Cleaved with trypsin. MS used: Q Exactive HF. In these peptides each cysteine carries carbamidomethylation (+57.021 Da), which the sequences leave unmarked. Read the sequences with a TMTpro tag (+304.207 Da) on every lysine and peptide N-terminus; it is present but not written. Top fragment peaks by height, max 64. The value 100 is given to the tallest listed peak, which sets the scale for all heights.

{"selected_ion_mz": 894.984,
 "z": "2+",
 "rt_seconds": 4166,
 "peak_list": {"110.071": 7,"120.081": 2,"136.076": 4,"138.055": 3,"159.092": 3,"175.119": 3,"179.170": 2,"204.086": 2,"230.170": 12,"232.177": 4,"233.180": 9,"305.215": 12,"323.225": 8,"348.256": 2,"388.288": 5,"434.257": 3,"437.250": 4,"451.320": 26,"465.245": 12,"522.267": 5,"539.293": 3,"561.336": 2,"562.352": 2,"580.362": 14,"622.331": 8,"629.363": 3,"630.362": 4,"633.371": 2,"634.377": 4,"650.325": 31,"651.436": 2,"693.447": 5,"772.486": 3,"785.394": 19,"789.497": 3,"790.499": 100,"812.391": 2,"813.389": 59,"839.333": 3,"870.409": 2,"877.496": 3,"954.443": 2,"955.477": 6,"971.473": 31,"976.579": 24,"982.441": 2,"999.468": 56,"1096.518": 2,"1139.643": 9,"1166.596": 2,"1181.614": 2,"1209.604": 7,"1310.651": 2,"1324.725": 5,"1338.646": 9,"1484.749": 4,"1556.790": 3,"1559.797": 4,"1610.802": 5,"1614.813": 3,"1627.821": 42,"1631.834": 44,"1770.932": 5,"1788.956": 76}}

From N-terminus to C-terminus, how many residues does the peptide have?
Length: 9 residues.

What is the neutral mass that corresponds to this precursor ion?
The m/z less the proton mass (1.00728), all multiplied by 2, is 1787.953 Da.

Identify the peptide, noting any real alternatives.
1. CGQYWPLEK 99%

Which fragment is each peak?
mz,ion
451.320,y_1
580.362,y_2
693.447,y_3
790.499,y_4
976.579,y_5
1139.643,y_6
1324.725,y_8
465.245,b_1
522.267,b_2
650.325,b_3
813.389,b_4
999.468,b_5
1096.518,b_6
1209.604,b_7
1338.646,b_8
562.352,y_2-H2O
772.486,y_4-H2O
982.441,b_5-NH3
437.250,a_1
622.331,a_3
785.394,a_4
971.473,a_5
1181.614,a_7
1310.651,a_8
1788.956,prec
136.076,immonium Y
159.092,immonium W
305.215,cleaved tag